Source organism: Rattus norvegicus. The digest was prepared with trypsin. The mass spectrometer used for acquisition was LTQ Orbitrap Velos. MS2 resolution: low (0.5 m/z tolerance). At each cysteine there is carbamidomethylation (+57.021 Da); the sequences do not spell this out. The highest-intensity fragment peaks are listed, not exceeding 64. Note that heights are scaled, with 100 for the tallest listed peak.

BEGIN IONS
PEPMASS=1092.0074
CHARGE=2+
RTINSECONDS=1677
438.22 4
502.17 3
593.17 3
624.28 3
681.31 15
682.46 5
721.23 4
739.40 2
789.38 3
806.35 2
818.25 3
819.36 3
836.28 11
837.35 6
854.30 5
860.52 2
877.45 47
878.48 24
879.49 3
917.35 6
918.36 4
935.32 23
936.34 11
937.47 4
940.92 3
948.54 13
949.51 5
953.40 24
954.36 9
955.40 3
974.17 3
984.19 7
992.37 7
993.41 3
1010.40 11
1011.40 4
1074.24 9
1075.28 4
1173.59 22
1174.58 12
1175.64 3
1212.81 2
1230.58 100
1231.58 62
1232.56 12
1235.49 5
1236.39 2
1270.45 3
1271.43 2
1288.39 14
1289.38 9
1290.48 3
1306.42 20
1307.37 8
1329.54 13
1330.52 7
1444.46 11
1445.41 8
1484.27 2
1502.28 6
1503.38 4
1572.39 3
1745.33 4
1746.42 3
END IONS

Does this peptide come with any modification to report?
None to report.

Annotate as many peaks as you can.
438.22 = y3, 624.28 = y5, 681.31 = y6, 877.45 = y8, 948.54 = y9, 1173.59 = y11, 1230.58 = y12, 1329.54 = y13, 1444.46 = y14, 984.19 = y18^2+, 739.40 = b6, 854.30 = b7, 953.40 = b8, 1010.40 = b9, 1235.49 = b11, 1306.42 = b12, 593.17 = b5-18, 721.23 = b6-18, 836.28 = b7-18, 935.32 = b8-18, 992.37 = b9-18, 1288.39 = b12-18, 682.46 = y6 isotope, 878.48 = y8 isotope, 949.51 = y9 isotope, 954.36 = b8 isotope, 1011.40 = b9 isotope, 1174.58 = y11 isotope, 1231.58 = y12 isotope, 1236.39 = b11 isotope, 1289.38 = b12-18 isotope, 1307.37 = b12 isotope, 1330.52 = y13 isotope, 1445.41 = y14 isotope

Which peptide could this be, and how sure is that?
ESSCFQDVGPQAPVGSVYQK [confident, 99%]